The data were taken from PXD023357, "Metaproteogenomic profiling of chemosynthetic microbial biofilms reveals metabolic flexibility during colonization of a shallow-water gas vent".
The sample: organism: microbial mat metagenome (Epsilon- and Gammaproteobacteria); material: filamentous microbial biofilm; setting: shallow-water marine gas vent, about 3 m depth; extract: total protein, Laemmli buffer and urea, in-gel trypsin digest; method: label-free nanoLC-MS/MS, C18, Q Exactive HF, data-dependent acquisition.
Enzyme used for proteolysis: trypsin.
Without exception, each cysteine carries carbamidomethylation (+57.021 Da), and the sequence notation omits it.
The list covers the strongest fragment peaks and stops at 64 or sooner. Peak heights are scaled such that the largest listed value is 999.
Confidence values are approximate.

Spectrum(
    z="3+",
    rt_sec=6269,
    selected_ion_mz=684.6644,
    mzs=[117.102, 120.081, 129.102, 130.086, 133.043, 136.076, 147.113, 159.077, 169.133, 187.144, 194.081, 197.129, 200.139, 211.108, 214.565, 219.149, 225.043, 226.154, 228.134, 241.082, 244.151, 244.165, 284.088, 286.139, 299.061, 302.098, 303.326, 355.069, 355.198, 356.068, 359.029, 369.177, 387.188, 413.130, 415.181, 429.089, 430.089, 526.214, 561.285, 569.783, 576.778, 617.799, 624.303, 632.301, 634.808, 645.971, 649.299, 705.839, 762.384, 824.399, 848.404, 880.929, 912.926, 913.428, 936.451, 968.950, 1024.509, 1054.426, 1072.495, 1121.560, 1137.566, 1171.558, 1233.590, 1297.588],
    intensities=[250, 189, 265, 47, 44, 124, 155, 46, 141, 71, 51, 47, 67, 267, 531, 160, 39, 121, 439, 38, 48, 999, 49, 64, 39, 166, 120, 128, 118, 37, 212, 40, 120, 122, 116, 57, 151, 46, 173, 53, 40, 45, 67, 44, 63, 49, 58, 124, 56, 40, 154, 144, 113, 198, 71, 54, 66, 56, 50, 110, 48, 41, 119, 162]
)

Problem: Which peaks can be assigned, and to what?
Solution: 147.113 y1; 244.165 y2; 1137.566 y9; 1297.588 y10; 649.299 y10^2; 705.839 y11^2; 762.384 y12^2; 848.404 y14^2; 912.926 y15^2; 228.134 b2; 129.102 y1-H2O; 130.086 y1-NH3; 226.154 y2-H2O; 355.198 y3-H2O; 1233.590 y10-CH4SO; 880.929 y15-CH4SO^2; 211.108 b2-NH3; 624.303 b6-H2O; 200.139 a2; 284.088 internal-EGD-H2O; 286.139 internal-GDI; 302.098 internal-EGD; 415.181 internal-EGDI; 120.081 F immonium; 133.043 C(cam) immonium; 913.428 y15^2 isotope

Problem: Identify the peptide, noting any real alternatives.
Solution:
1. VQEGDIICFDKM(+15.99)NLEPK (confidence 0.99)

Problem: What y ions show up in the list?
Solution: y1, y2, y9, y10, y11, y12, y14 and y15.